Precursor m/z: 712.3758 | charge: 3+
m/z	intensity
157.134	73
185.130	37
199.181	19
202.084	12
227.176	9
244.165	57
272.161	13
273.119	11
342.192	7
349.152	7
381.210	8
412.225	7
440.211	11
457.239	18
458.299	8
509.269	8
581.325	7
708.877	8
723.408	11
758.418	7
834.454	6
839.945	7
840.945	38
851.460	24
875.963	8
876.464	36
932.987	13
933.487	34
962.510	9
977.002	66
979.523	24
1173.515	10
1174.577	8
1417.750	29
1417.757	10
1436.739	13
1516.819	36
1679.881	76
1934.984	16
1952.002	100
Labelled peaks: y2 +PK 244.17; y4 +TL 458.30; y12^2 708.88; y13^2 +V 758.42; y14^2 +Y 839.95; b2 +AL 185.13; b3 +S 272.16; b5 +NA 457.24; b5-17 440.21; a2 157.13; int(SNA) 273.12; int(NAY) 349.15
Shortlist:
1) ALSNAYVGSLETRWETLPK (0.90)
Mods: none
Mass error: -0.1 ppm
Share of listed intensity explained: 28%
Cleavages seen: 7 of 18
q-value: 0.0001
Measured neutral mass: 2134.106 Da
Further peaks fit a co-eluting peptide: LLDASVVGEEHYSVASNVQQTLQAYK (4+, m/z 713.11): b2 227.18; y4 509.27; y6 723.41; y7 851.46; y8 979.52

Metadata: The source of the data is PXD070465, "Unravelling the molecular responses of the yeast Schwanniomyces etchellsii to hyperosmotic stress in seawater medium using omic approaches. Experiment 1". Sample details: organism: Schwanniomyces etchellsii; strain: CECT 11406; material: yeast cells. The digest was prepared with trypsin. Instrument: TripleTOF 6600+.